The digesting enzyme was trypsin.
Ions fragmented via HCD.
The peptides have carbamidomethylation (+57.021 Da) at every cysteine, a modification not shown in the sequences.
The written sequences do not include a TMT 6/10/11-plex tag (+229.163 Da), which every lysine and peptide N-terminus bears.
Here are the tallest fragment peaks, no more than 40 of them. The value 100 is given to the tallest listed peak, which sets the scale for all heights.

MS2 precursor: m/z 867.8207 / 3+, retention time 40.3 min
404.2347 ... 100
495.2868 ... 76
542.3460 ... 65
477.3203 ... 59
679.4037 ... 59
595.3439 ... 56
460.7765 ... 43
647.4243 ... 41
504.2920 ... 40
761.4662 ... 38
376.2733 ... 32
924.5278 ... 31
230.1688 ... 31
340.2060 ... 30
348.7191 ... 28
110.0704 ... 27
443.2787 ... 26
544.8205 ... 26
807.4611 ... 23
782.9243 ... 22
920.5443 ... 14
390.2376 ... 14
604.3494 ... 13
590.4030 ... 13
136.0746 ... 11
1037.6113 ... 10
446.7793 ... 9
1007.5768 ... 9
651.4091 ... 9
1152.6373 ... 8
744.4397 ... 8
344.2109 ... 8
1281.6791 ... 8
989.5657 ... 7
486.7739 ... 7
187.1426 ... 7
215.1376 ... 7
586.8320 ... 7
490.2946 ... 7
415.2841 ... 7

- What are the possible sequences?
  NVVHQLSVTLEDLYNGITK
ID confidence: firm

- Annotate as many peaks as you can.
  imm H = 110.0704 | imm Y = 136.0746 | int. TL-CO = 187.1426 | int. TL = 215.1376 | intact tag = 230.1688 | b4++ = 340.2060 | b1+ = 344.2109 | y1+ = 376.2733 | b5++ = 404.2347 | a2+ = 415.2841 | b2+ = 443.2787 | b6++ = 460.7765 | y2+ = 477.3203 | b7-H2O++ = 495.2868 | b7++ = 504.2920 | b3+ = 542.3460 | b8-H2O++ = 544.8205 | y3+ = 590.4030 | b9-H2O++ = 595.3439 | b9++ = 604.3494 | y4+ = 647.4243 | a4+ = 651.4091 | b4+ = 679.4037 | y5-NH3+ = 744.4397 | y5+ = 761.4662 | b12++ = 782.9243 | b5+ = 807.4611 | b6+ = 920.5443 | y6+ = 924.5278 | b7-H2O+ = 989.5657 | b7+ = 1007.5768 | y7+ = 1037.6113 | y8+ = 1152.6373 | y9+ = 1281.6791

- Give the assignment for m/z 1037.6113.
  mz=1037.6113; ion=y7+; description=the last 7 residues (LYNGITK), charge 1+

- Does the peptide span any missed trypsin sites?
  Zero.

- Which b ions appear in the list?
  b1, b2, b3, b4, b5, b6, b7, b9 and b12.